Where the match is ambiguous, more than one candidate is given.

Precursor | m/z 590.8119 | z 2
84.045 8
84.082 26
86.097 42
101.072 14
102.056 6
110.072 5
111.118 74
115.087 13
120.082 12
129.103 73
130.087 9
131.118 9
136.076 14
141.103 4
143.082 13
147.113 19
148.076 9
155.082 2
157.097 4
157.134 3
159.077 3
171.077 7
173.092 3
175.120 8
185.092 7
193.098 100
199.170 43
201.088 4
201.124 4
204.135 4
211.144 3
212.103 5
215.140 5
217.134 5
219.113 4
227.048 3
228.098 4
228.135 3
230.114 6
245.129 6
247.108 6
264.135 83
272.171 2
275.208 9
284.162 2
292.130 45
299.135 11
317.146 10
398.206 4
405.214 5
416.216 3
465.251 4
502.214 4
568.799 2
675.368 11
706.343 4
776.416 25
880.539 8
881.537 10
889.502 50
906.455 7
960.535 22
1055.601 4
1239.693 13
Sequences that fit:
- QYIWLQAMK 75%
Neutral mass: 1179.609 Da
Peaks accounted for:
264.14 → a2
129.10 → y1-H2O
889.50 → y7
292.13 → b2
86.10 → immonium L/I
84.08 → immonium K-NH3
776.42 → y6
147.11 → y1
101.07 → a1
136.08 → immonium Y
130.09 → y1-NH3
84.05 → immonium Q-NH3
405.21 → b3

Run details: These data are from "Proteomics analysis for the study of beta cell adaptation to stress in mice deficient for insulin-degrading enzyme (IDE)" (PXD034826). The sample analysed here came from Mus musculus. Sample details: strain: NOD; material: pancreatic islets. Enzymatic digestion was performed using trypsin. Acquisition instrument: timsTOF. These are deconvoluted peaks, so an ion of higher charge, the precursor included, can appear at its 1+ m/z.